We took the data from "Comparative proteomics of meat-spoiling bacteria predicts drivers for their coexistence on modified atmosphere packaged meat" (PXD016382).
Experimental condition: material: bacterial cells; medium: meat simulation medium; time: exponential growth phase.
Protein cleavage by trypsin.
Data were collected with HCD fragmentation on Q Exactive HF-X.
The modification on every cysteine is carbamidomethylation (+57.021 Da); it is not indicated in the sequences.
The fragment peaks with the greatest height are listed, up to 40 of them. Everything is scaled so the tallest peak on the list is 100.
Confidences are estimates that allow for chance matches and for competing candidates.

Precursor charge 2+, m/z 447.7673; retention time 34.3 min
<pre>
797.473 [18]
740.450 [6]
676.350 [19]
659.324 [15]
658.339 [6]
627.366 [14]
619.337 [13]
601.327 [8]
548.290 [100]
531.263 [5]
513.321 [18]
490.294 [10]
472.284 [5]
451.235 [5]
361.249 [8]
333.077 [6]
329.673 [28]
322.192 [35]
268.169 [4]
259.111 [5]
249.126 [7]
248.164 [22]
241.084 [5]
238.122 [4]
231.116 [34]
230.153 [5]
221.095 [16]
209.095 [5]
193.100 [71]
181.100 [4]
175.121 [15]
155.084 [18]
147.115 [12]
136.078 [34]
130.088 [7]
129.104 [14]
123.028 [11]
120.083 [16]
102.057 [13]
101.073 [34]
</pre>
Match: PGINPQLR, strong, 90%
Modifications: none; Chemical formula: C39H67N13O11; Calculated monoisotopic mass: 893.5083 Da; Precursor error: +13.1 ppm; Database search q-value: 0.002; Specificity: one end was not made by the enzyme
Peak identities:
<pre>
797.473 [18] <y7>
740.450 [6] <y6>
676.350 [19] <n/a>
659.324 [15] <n/a>
658.339 [6] <n/a>
627.366 [14] <y5>
619.337 [13] <n/a>
601.327 [8] <n/a>
548.290 [100] <n/a>
531.263 [5] <n/a>
513.321 [18] <y4>
490.294 [10] <n/a>
472.284 [5] <n/a>
451.235 [5] <n/a>
361.249 [8] <n/a>
333.077 [6] <n/a>
329.673 [28] <n/a>
322.192 [35] <n/a>
268.169 [4] <b3>
259.111 [5] <n/a>
249.126 [7] <n/a>
248.164 [22] <n/a>
241.084 [5] <n/a>
238.122 [4] <n/a>
231.116 [34] <n/a>
230.153 [5] <n/a>
221.095 [16] <n/a>
209.095 [5] <n/a>
193.100 [71] <n/a>
181.100 [4] <n/a>
175.121 [15] <y1>
155.084 [18] <b2>
147.115 [12] <n/a>
136.078 [34] <n/a>
130.088 [7] <n/a>
129.104 [14] <n/a>
123.028 [11] <n/a>
120.083 [16] <n/a>
102.057 [13] <n/a>
101.073 [34] <immonium Q>
</pre>